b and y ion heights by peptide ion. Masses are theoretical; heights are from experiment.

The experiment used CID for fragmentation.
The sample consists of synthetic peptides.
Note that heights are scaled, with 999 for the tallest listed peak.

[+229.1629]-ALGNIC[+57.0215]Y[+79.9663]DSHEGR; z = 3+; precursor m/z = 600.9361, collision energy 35
175.12 30 y1
232.14 160 y2
249.62 80 y4^2
293.14 120 y5^2
301.21 40 b1
350.65 50 y6^2
361.18 180 y3
414.29 80 b2
471.31 90 b3
472.17 160 y7^2
498.24 220 y4
552.18 340 y8^2
585.36 999 b4
608.73 20 y9^2
665.75 30 y10^2
694.26 30 y11^2
698.44 689 b5
700.30 400 y6
720.81 140 b10^2
750.80 30 y12^2
785.33 390 b11^2
813.84 140 b12^2
858.47 110 b6
943.33 350 y7
1101.50 30 b7
1103.36 180 y8
1216.53 70 b8
1303.56 30 b9

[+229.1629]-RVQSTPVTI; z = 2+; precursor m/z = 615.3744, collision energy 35
233.15 160 y2
350.72 30 b4^2
386.27 60 b1
401.24 110 b5^2
429.27 150 y4
449.77 140 b6^2
485.34 430 b2
499.30 959 b7^2
530.32 30 y5
549.83 999 b8^2
700.43 40 b4
801.48 350 b5
997.60 490 b7
1098.65 50 b8

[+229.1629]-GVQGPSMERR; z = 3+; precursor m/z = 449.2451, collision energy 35
166.11 999 y2^2
175.12 410 y1
230.63 110 y3^2
287.19 110 b1
296.16 80 y4^2
331.22 150 y2
339.67 30 y5^2
386.26 500 b2
388.20 240 y6^2
416.71 280 y7^2
460.26 60 y3
480.74 50 y8^2
514.32 519 b3
530.27 50 y9^2
571.34 849 b4
586.31 929 b9^2
591.30 70 y4
678.34 70 y5
755.42 110 b6
775.39 10 y6
832.41 30 y7
886.47 50 b7
1015.51 559 b8

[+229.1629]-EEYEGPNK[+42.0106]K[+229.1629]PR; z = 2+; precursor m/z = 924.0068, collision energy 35
272.17 30 y2
359.21 150 b1
488.26 290 b2
505.82 20 y6^2
534.33 190 y7^2
598.85 40 y8^2
609.80 10 b8^2
629.43 90 y3
651.32 250 b3
680.38 150 y9^2
744.90 140 y10^2
780.36 829 b4
788.42 310 b9^2
799.54 120 y4
836.95 200 b10^2
837.38 310 b5
913.58 10 y5
1010.63 240 y6
1048.48 50 b7
1067.65 999 y7
1196.69 220 y8
1218.58 90 b8
1359.76 260 y9
1488.80 130 y10
1575.84 90 b9
1672.89 70 b10

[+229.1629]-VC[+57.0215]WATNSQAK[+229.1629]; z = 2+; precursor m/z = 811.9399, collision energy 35
329.24 507 b1
376.28 538 y1
447.31 415 y2
489.27 645 b2
575.37 246 y3
647.82 415 y9^2
662.40 507 y4
675.35 569 b3
746.39 768 b4
776.45 615 y5
847.43 323 b5
877.49 907 y6
948.53 953 y7
961.48 384 b6
1048.51 200 b7
1134.61 553 y8
1176.57 323 b8
1247.60 446 b9
1294.64 999 y9

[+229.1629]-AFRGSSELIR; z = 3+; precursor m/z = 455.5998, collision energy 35
175.12 230 y1
288.20 60 y2
301.21 70 b1
302.69 140 b3^2
309.18 20 y5^2
331.20 40 b4^2
352.70 40 y6^2
374.72 40 b5^2
401.29 220 y3
418.23 50 b6^2
448.28 90 b2
482.76 589 b7^2
530.33 300 y4
532.80 30 y9^2
539.30 939 b8^2
595.84 669 b9^2
604.38 999 b3
617.36 120 y5
704.39 40 y6
761.42 130 y7
964.50 20 b7
1077.59 50 b8

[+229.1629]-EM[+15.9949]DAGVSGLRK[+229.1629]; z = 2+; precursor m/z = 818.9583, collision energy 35
359.21 43 b1
376.28 174 y1
508.82 652 y8^2
532.38 43 y2
621.28 695 b3
639.86 304 y10^2
692.31 43 b4
702.48 43 y4
789.51 217 y5
848.40 43 b6
945.60 87 y7
1016.64 999 y8
1105.54 43 b9
1131.67 43 y9
1261.64 87 b10

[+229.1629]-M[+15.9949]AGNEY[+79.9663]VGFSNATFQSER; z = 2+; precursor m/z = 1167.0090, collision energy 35
377.21 110 b1
391.19 110 y3
448.24 100 b2
505.26 70 b3
519.25 170 y4
520.24 50 y9^2
593.78 30 y10^2
619.31 150 b4
666.32 290 y5
671.82 30 y12^2
748.35 210 b5
767.37 440 y6
793.34 50 y13^2
838.41 270 y7
857.86 30 y14^2
914.88 30 y15^2
943.39 50 y16^2
952.45 340 y8
978.91 50 y17^2
991.38 330 b6
1039.48 689 y9
1090.45 609 b7
1147.47 130 b8
1186.55 180 y10
1243.57 999 y11
1294.54 310 b9
1342.64 360 y12
1381.57 50 b10
1495.61 160 b11
1566.65 170 b12
1585.67 430 y13
1667.70 20 b13
1714.71 80 y14
1814.77 40 b14
1828.75 110 y15
1885.78 260 y16
1942.82 80 b15
1956.81 290 y17

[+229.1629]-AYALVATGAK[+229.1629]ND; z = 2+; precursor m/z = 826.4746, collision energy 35
301.21 160 b1
464.27 320 b2
535.31 609 b3
594.84 10 y10^2
605.35 190 y3
648.39 919 b4
676.38 150 y4
702.93 519 b10^2
733.40 460 y5
747.46 899 b5
759.96 609 b11^2
818.50 320 b6
834.45 270 y6
905.49 999 y7
919.55 230 b7
976.57 70 b8
1004.56 549 y8
1047.60 100 b9
1117.64 340 y9
1188.68 250 y10
1351.74 240 y11
1404.86 10 b10

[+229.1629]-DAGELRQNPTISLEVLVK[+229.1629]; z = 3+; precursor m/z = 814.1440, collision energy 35
344.25 12 y4^2
345.20 221 b1
376.28 558 y1
416.23 46 b2
436.25 81 b6^2
473.26 81 b3
475.34 651 y2
500.27 35 b7^2
508.83 35 y7^2
557.30 197 b8^2
588.43 685 y3
602.30 569 b4
605.82 35 b9^2
656.35 418 b10^2
664.42 12 y10^2
687.50 569 y4
712.89 418 b11^2
715.38 93 b5
756.40 627 b12^2
785.47 46 y12^2
812.95 12 b13^2
816.54 221 y5
863.52 70 y13^2
871.48 35 b6
877.47 999 b14^2
920.07 500 y14^2
927.00 743 b15^2
929.62 163 y6
983.54 546 b16^2
984.59 953 y15^2
999.54 35 b7
1013.10 151 y16^2
1016.66 372 y7
1033.08 279 b17^2
1048.62 290 y17^2
1113.58 93 b8
1129.74 81 y8
1230.79 23 y9
1311.69 23 b10
1327.84 93 y10
1424.77 58 b11
1441.88 23 y11
1511.80 23 b12
1569.94 23 y12
1624.89 23 b13
1753.93 23 b14
1853.00 12 b15
1966.08 12 b16

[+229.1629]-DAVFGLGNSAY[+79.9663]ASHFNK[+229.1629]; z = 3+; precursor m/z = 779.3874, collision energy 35
345.20 100 b1
376.28 190 y1
387.73 120 y4^2
416.23 120 b2
431.24 90 y5^2
466.76 70 y6^2
490.32 410 y2
515.30 230 b3
588.28 120 y7^2
623.79 70 y8^2
637.39 629 y3
662.37 190 b4
667.31 70 y9^2
719.39 210 b5
724.33 80 y10^2
752.84 999 y11^2
809.38 50 y12^2
832.48 290 b6
837.90 100 y13^2
850.39 190 b14^2
861.48 250 y5
889.50 140 b7
911.43 170 y14^2
923.92 190 b15^2
932.52 220 y6
960.96 30 y15^2
980.94 160 b16^2
996.48 140 y16^2
1003.54 150 b8
1090.57 230 b9
1161.61 70 b10
1175.54 70 y7
1246.58 30 y8
1333.61 20 y9
1404.64 50 b11
1447.66 10 y10
1475.68 50 b12
1504.68 10 y11
1562.71 20 b13

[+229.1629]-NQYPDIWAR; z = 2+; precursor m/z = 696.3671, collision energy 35
344.21 60 b1
432.24 30 y3
472.27 120 b2
545.32 999 y4
635.34 220 b3
660.35 10 y5
757.40 140 y6
847.41 949 b5
920.46 90 y7
960.50 150 b6
1048.52 50 y8
1146.58 60 b7
1217.62 70 b8

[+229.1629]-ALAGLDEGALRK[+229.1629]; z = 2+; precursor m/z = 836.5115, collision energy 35
301.21 150 b1
376.28 150 y1
414.29 200 b2
451.78 140 y6^2
485.33 160 b3
509.30 10 y7^2
532.38 30 y2
542.35 130 b4
594.35 20 y9^2
629.87 40 y10^2
645.46 30 y3
648.88 80 b11^2
655.43 110 b5
686.41 60 y11^2
716.50 20 y4
770.46 999 b6
773.52 360 y5
899.50 220 b7
902.56 919 y6
956.53 20 b8
1017.59 150 y7
1027.56 50 b9
1130.67 50 y8
1140.65 50 b10
1187.69 220 y9
1258.73 220 y10
1296.75 100 b11
1371.82 130 y11